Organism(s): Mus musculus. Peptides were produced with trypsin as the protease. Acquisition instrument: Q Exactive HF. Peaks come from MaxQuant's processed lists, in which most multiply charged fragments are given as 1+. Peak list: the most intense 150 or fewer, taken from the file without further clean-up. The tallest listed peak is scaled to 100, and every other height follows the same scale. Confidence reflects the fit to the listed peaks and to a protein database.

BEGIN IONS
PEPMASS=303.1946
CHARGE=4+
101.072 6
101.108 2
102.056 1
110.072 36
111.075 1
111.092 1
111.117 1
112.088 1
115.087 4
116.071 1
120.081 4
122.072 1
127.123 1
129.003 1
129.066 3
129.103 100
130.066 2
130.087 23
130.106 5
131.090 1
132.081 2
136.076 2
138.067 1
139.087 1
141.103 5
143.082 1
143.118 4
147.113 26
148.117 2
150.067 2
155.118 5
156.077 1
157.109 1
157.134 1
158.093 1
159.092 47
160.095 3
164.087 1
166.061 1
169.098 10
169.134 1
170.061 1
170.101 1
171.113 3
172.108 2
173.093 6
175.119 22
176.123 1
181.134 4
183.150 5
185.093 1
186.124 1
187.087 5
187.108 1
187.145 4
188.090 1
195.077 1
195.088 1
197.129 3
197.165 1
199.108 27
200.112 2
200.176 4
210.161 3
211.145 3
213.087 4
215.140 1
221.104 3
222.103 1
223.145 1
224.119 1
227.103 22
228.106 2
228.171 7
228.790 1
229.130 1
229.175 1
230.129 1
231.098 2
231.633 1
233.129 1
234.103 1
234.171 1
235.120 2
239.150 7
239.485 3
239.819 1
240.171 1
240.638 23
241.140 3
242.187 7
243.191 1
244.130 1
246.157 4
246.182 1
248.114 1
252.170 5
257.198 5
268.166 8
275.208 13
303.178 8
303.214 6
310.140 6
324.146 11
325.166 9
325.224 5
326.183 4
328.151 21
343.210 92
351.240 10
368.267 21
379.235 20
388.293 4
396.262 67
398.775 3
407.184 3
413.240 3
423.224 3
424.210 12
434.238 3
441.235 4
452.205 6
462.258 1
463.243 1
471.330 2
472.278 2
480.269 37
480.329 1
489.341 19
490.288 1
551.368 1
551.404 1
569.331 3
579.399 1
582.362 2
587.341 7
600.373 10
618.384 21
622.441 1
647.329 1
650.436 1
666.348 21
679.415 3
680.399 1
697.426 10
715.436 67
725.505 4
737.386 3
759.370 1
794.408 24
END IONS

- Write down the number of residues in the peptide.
  Peptide length = 11 residues.

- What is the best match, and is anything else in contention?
  KVPAVPETLKK
Confidence: 99%

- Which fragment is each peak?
  y1 (147.11) | y2 (275.21) | y3 (388.29) | y4 (489.34) | y5 (618.38) | y6 (715.44) | y6^3+ (239.15) | b2 (228.17) | b3 (325.22) | b4 (396.26) | y1-H2O (129.10) | y1-NH3 (130.09) | y2-H2O (257.20) | y4-H2O (471.33) | y5-H2O (600.37) | y6-H2O (697.43) | b2-H2O (210.16) | b2-NH3 (211.15) | b4-NH3 (379.24) | a1 (101.11) | a2 (200.18) | a4 (368.27) | int. VPA (268.17) | int. PET-H2O (310.14) | int. PET (328.15) | int. PETL (441.24) | int. ETLK (472.28) | int. PETLK (569.33) | imm. E (102.06) | y1-H2O 13C (130.11) | y1-NH3 13C (131.09) | y1 13C (148.12) | b2 13C (229.18) | y6^3+ 13C (239.49) | y6^3+ 13C2 (239.82)

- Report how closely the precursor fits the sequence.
  0.0 ppm, based on a calculated m/z of 303.1946.

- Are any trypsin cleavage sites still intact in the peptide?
  Total missed: 2 (after K1 and K10).

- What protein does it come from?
  Large ribosomal subunit protein uL30 (Rpl7, P14148), residues 32 to 42.